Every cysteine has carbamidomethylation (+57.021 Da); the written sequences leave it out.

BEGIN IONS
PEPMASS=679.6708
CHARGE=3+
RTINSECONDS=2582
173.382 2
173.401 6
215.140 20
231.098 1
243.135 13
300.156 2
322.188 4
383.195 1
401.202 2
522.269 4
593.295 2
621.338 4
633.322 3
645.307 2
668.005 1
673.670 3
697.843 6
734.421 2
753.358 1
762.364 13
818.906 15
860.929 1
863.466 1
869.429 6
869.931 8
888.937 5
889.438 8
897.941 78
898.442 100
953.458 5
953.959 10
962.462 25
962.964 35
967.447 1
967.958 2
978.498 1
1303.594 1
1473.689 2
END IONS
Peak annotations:
215.140 a2
243.135 b2
300.156 b3
322.188 y2
383.195 b4-H2O
401.202 b4
522.269 y4
621.338 y5
633.322 y10++
673.670 precursor-H2O+++
697.843 y11++
734.421 y6
753.358 y12-H2O++
762.364 y12++
818.906 y13++
863.466 y7
869.429 y14++
869.931 y14++ isotope
888.937 y15-H2O++
889.438 y15-H2O++ isotope
897.941 y15++
898.442 y15++ isotope
953.458 y16-H2O++
953.959 y16-H2O++ isotope
962.462 y16++
962.964 y16++ isotope
978.498 y8
1303.594 b11
Potential peptides:
* LEGTLEEMRDELVAEFR - 99%
Mods: none; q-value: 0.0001; From protein: Protease 2 (ptrB, A0A0D8FYJ7); Species: Ferrimicrobium acidiphilum; Order not fixed by the main ion series: M8-R9, A14-E15, F16-R17

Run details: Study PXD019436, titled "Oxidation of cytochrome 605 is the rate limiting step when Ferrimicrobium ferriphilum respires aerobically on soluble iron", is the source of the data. Taxon: Ferrimicrobium acidiphilum DSM 19497. Recorded for this sample: run type: fraction series; strain: DSM 19497; material: cells; fraction: basic reverse phase fraction 09. Proteolytic enzyme: trypsin. Precursors were fragmented using HCD; instrument: Orbitrap Fusion.